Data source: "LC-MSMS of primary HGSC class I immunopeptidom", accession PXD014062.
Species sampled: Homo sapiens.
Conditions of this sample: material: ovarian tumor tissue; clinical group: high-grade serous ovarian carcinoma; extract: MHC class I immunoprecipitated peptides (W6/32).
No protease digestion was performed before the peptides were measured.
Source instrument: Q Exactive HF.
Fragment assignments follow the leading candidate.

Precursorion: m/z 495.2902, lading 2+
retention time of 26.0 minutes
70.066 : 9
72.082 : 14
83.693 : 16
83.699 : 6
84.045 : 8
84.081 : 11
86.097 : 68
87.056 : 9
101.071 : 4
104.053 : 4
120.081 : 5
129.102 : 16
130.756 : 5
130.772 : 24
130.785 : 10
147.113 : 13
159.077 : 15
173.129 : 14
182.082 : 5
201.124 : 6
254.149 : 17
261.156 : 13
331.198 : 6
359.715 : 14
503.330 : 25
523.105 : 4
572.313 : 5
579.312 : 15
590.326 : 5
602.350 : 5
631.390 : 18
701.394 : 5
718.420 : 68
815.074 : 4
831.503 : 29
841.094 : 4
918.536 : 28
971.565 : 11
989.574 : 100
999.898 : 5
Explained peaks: 989.57 = precursor; 86.10 = immonium L/I; 718.42 = y6; 831.50 = y7; 918.54 = y8; 503.33 = y4; 631.39 = y5; 254.15 = b3-18; 129.10 = y1-18; 159.08 = b2; 359.72 = y6^2+; 173.13 = int SL-28; 147.11 = y1; 84.08 = immonium K-17; 84.05 = immonium Q-17; 201.12 = int SL; 701.39 = y6-17; 101.07 = immonium Q
Interpretation: ASLSQSIRK (very strong)
PTMs: none; Formula: C41H76N14O14; Share of listed intensity explained: 72%; Bonds covered: 6 of 8; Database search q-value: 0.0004; Protein: Inactive rhomboid protein 2 (RHBDF2, Q6PJF5); Organism: Homo sapiens; Neutral mass: 988.566 Da